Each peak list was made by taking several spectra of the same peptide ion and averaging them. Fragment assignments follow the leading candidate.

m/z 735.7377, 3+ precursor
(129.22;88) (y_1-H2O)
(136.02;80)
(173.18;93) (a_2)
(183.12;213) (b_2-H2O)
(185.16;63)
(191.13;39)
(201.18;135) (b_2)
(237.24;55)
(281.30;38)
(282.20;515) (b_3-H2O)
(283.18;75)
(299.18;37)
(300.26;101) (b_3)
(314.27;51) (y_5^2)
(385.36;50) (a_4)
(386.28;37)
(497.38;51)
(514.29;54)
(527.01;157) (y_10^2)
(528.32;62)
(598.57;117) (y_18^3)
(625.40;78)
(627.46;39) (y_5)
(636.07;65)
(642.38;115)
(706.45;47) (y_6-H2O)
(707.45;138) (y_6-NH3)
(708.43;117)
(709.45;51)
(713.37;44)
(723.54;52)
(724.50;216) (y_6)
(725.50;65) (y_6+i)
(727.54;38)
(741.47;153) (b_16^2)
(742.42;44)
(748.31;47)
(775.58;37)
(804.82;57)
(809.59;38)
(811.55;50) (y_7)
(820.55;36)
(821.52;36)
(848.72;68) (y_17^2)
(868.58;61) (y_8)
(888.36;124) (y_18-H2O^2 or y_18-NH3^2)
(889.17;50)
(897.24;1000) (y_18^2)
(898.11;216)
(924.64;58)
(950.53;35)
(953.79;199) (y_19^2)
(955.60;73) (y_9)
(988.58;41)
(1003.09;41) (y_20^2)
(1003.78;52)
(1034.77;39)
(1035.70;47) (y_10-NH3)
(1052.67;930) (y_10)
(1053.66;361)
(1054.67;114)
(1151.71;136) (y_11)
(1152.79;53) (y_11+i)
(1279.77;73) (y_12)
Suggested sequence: VTVLPSNSGAQVPSGSPVQRPK (firm)
Modifications: none
Molecular formula: C95H161N29O31
Theoretical neutral mass: 2204.1913 Da
Share of listed intensity explained: 68%
Bonds covered: 12 of 21

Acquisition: Taxonomy: Zea mays. These are HCD spectra. Fragment masses are of low resolution, good to about 0.5 m/z.